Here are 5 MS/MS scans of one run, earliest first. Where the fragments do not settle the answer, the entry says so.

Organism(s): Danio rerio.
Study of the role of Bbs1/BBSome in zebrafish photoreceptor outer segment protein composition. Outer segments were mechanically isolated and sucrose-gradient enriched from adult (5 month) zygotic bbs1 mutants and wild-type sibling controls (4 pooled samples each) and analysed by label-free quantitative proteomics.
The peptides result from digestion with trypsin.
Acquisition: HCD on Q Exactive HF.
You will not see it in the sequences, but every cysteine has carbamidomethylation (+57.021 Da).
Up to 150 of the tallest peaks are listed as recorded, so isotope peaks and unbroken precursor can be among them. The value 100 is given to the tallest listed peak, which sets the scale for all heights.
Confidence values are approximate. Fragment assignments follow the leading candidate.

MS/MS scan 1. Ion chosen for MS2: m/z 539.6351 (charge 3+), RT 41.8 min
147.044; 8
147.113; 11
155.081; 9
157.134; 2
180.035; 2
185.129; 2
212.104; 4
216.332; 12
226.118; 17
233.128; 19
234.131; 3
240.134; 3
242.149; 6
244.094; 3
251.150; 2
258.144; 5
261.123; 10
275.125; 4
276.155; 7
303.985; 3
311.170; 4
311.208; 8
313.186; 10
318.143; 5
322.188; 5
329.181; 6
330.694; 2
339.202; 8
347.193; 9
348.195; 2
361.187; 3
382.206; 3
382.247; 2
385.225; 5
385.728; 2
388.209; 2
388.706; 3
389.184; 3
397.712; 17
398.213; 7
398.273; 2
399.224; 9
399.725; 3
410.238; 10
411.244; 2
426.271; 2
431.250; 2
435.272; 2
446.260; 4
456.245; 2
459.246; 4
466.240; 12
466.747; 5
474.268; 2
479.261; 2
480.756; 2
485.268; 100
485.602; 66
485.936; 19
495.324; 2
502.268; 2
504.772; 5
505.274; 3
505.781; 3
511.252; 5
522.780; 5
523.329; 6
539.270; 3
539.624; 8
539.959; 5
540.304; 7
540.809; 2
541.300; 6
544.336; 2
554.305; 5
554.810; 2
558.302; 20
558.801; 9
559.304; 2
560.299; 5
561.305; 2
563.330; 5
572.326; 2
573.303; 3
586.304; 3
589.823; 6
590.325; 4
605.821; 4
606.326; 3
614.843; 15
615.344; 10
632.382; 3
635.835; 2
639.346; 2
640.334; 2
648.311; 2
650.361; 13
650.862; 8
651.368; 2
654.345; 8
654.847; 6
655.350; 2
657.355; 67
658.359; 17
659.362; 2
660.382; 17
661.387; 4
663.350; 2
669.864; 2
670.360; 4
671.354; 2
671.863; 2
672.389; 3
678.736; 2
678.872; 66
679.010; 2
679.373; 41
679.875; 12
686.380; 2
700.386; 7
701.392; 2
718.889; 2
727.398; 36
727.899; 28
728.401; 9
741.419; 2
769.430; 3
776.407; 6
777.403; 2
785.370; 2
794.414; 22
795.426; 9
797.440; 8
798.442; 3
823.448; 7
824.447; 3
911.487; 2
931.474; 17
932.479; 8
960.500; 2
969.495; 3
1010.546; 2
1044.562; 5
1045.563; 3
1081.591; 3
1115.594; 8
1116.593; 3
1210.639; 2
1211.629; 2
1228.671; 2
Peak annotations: none made
Peptide call: no peptide assigned
Measured neutral mass: 1615.883 Da

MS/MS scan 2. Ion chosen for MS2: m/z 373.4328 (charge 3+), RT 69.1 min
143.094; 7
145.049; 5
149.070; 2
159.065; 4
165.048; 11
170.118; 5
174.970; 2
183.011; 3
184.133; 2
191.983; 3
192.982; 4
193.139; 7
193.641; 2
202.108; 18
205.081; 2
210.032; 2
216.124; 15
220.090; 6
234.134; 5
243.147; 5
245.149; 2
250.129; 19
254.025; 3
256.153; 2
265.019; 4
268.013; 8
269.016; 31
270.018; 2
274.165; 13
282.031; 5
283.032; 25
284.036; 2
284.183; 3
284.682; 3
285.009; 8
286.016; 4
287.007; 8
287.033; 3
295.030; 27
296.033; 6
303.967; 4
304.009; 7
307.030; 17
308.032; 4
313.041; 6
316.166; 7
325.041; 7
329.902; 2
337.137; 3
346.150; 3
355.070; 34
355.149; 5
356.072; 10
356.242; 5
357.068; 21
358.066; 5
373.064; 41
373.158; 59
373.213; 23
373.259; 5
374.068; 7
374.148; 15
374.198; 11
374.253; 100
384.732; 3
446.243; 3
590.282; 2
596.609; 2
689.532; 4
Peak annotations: none made
Peptide call: none found
Measured neutral mass: 1117.277 Da

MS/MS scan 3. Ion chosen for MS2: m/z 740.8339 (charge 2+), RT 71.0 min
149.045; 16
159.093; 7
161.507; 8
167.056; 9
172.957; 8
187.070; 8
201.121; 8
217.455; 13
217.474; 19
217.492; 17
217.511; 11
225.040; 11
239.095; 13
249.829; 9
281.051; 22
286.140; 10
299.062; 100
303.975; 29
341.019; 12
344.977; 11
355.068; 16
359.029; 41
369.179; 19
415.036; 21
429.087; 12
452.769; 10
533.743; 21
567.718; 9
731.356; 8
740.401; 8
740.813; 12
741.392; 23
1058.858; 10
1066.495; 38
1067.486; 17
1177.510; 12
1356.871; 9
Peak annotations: none made
Peptide call: unknown
Measured neutral mass: 1479.653 Da

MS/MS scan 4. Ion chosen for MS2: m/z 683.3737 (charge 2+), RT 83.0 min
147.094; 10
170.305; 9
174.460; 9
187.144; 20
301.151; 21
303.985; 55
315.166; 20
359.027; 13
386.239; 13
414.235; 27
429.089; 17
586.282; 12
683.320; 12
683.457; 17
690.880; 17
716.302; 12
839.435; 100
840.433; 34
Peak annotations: y4+ at 586.282 | y7+ +PGV at 839.435 | b3+ +VSN at 301.151 | b4+ +L at 414.235 | a4+ at 386.239 | internal SNL at 315.166 | y7+ iso1 at 840.433
Peptide call: VSNLIPGVYEFK
Estimated confidence: 90%
Lower-ranked matches: none
Mods: none
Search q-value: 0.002
Species: Danio rerio
Measured neutral mass: 1364.733 Da

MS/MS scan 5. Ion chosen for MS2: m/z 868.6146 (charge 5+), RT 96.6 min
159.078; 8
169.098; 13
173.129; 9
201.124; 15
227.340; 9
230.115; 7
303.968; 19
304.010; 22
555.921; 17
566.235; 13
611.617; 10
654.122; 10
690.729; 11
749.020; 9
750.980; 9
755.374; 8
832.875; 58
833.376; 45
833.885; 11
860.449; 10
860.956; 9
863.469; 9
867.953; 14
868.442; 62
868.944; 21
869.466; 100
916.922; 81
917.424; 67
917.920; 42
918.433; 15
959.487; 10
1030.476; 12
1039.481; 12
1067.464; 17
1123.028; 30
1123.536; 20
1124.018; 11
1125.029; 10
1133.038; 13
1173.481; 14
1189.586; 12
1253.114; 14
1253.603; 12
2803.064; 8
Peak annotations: none made
Peptide call: unidentified
Measured neutral mass: 4338.037 Da